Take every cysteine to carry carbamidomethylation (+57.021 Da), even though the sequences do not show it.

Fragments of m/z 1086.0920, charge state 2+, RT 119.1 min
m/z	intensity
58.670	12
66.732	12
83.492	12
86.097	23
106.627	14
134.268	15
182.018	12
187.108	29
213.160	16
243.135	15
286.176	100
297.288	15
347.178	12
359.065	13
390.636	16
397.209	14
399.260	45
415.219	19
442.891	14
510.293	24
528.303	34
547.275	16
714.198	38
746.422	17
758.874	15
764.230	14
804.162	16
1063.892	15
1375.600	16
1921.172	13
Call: SVVIEPTSGNTGIGLALACALK, 0.60 / anything else, 0.40
Peak assignments: imm. L/I = 86.097, b2 = 187.108, int VI = 213.160, int IE = 243.135, b3 = 286.176, b4 = 399.260, b5-H2O = 510.293, b5 = 528.303, y7 = 746.422

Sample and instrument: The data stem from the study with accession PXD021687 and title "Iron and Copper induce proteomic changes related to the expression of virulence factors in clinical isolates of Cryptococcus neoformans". The sample was obtained from Cryptococcus neoformans VNI. Experimental condition: strain: clinical isolate 2807 (VNI); material: cytoplasmic protein extract of yeast cells; medium: minimal medium. Digestion was done with trypsin. Instrument: Q Exactive HF.